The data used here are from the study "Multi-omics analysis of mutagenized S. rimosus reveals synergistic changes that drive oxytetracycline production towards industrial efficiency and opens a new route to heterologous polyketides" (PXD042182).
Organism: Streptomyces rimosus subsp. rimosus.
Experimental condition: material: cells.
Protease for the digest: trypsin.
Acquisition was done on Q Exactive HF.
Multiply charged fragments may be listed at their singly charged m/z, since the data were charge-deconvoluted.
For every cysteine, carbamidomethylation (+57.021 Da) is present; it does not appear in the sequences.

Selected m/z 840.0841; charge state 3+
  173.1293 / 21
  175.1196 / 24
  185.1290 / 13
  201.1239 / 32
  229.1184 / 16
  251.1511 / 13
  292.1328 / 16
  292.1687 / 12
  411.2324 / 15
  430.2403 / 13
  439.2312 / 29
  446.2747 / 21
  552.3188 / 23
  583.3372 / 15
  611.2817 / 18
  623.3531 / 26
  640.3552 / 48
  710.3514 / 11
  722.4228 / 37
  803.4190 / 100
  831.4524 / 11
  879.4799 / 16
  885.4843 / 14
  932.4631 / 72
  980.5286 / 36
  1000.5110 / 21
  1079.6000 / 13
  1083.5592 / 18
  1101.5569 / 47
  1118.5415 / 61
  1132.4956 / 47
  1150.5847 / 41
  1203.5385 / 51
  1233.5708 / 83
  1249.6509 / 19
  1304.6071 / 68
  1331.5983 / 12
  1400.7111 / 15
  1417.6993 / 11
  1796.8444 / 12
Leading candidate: TTVHLAVYDTLADWEYGHAVTR
Confidence: 0.99
Not ruled out: nothing close
Modified residues: none | Formula: C114H168N30O35 | Precursor mass error: +0.6 ppm | Cleavages seen: 16 of 21 | Observed mass: 2517.230 Da | Order not shown by the fragments: T1-H4, A19-T21
What each peak is:
| m/z | ion |
|---|---|
| 175.1196 | y1 |
| 446.2747 | y4 |
| 583.3372 | y5 |
| 292.1687 | y5^2+ |
| 640.3552 | y6 |
| 803.4190 | y7 |
| 932.4631 | y8 |
| 1118.5415 | y9 |
| 1233.5708 | y10 |
| 1304.6071 | y11 |
| 1417.6993 | y12 |
| 1796.8444 | y15 |
| 439.2312 | b4 |
| 552.3188 | b5 |
| 623.3531 | b6 |
| 722.4228 | b7 |
| 885.4843 | b8 |
| 1000.5110 | b9 |
| 1101.5569 | b10 |
| 1400.7111 | b13 |
| 1083.5592 | b10-18 |
| 173.1293 | internal TV-28 |
| 185.1290 | internal LA |
| 201.1239 | internal TV |
| 251.1511 | internal HL |